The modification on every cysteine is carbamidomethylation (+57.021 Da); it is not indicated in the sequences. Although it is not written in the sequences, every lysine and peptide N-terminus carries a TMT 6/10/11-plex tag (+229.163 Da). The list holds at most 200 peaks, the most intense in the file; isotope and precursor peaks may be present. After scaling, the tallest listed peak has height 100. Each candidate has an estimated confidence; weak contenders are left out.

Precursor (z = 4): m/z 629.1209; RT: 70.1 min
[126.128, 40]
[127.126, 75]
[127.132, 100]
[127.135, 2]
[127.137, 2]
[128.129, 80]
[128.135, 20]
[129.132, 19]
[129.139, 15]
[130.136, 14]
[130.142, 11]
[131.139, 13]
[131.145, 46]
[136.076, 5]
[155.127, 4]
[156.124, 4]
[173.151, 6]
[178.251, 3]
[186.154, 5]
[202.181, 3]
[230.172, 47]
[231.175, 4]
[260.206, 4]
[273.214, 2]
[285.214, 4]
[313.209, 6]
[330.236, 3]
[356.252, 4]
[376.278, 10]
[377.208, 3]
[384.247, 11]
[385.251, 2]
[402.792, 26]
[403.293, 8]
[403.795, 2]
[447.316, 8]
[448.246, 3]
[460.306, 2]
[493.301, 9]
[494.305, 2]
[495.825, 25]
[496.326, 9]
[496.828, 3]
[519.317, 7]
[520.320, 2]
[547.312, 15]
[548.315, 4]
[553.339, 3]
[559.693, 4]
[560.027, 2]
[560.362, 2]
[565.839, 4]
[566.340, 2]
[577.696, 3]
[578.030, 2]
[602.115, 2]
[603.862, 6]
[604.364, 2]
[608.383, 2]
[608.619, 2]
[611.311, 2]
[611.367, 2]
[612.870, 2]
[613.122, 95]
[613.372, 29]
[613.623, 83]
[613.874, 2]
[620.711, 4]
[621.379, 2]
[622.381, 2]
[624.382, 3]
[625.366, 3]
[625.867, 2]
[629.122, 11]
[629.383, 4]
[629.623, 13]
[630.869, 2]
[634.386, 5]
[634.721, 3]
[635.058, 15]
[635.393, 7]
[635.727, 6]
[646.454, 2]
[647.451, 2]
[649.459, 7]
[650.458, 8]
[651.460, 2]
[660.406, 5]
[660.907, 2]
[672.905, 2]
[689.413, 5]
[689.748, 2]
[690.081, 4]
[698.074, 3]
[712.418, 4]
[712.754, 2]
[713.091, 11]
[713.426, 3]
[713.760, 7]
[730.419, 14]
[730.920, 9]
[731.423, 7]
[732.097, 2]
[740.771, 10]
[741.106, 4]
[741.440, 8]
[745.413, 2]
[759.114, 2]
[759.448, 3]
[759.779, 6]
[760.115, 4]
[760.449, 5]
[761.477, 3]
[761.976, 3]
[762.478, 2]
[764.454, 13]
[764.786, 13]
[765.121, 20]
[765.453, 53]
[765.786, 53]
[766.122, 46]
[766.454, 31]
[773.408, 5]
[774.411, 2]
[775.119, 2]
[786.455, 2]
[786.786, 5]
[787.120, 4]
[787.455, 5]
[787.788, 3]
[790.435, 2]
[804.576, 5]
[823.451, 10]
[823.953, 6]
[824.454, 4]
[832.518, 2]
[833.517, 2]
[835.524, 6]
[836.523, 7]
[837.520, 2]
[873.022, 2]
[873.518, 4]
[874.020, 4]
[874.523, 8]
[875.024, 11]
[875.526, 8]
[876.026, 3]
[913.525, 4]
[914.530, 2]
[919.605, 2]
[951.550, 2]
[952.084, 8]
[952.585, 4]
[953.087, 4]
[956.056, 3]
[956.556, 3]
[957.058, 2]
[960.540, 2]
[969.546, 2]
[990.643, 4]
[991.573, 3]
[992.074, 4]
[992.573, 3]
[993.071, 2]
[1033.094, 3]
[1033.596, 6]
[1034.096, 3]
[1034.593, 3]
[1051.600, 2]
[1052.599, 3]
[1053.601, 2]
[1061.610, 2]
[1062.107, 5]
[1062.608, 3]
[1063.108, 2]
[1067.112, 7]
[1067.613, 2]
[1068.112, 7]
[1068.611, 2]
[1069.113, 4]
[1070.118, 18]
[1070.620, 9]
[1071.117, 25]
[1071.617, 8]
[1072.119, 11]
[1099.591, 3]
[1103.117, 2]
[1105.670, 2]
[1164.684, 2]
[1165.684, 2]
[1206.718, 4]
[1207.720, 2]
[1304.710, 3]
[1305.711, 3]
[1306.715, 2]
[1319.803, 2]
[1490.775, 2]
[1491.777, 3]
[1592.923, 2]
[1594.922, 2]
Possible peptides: {"M[Oxidation]AYPEKLTDADKAK": "99%"}
Error: +6.5 ppm
Matched intensity: 51%
Cleavages seen: 12 of 13
Protein: Peptidoglycan-binding LysM (Dhaf_2242, B8FSR2)
Protein positions: 276-289
Taxon: Desulfitobacterium hafniense
Precursor neutral mass: 2512.454 Da
Order taken from the database: P4-E5
Annotation: 126.128 (reporter); 127.126 (reporter); 127.132 (reporter); 127.135 (reporter); 127.137 (reporter); 128.129 (reporter); 128.135 (reporter); 129.132 (reporter); 129.139 (reporter); 130.136 (reporter); 130.142 (reporter); 131.139 (reporter); 131.145 (reporter); 136.076 (immonium Y); 230.172 (cleaved tag); 231.175 (cleaved tag iso1); 376.278 (y1); 377.208 (b1); 384.247 (b2-CH4SO); 385.251 (b2-CH4SO iso1); 402.792 (y3 2+); 403.293 (y3 2+ iso1); 403.795 (y3 2+ iso2); 447.316 (y2); 448.246 (b2); 460.306 (y4 2+); 495.825 (y5 2+); 496.326 (y5 2+ iso1); 496.828 (y5 2+ iso2); 547.312 (b3-CH4SO); 548.315 (b3-CH4SO iso1); 553.339 (y6 2+); 559.693 (y9 3+); 560.027 (y9 3+ iso1); 560.362 (y9 3+ iso2); 603.862 (y7 2+); 604.364 (y7 2+ iso1); 611.311 (b3); 613.122 (precursor-CH4SO 4+); 613.372 (precursor-CH4SO 4+ iso1); 629.122 (precursor 4+); 635.058 (y11 3+); 635.393 (y11 3+ iso1); 635.727 (y11 3+ iso2); 660.406 (y8 2+); 660.907 (y8 2+ iso1); 689.413 (y12 3+); 689.748 (y12 3+ iso1); 690.081 (y12 3+ iso2); 713.091 (y13 3+); 713.426 (y13 3+ iso1); 713.760 (y13 3+ iso2); 773.408 (b5-CH4SO); 774.411 (b5-CH4SO iso1); 804.576 (y3); 913.525 (int(PEKLTD)); 914.530 (int(PEKLTD) iso1); 919.605 (y4); 952.084 (y11 2+); 952.585 (y11 2+ iso1); 953.087 (y11 2+ iso2); 990.643 (y5); 1105.670 (y6); 1206.718 (y7); 1207.720 (y7 iso1); 1319.803 (y8)

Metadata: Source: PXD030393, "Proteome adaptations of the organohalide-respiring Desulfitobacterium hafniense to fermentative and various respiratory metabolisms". The material is from Desulfitobacterium hafniense DCB-2. Proteins were proteolysed with trypsin. The instrument was Orbitrap Fusion Lumos, and the fragmentation method was HCD.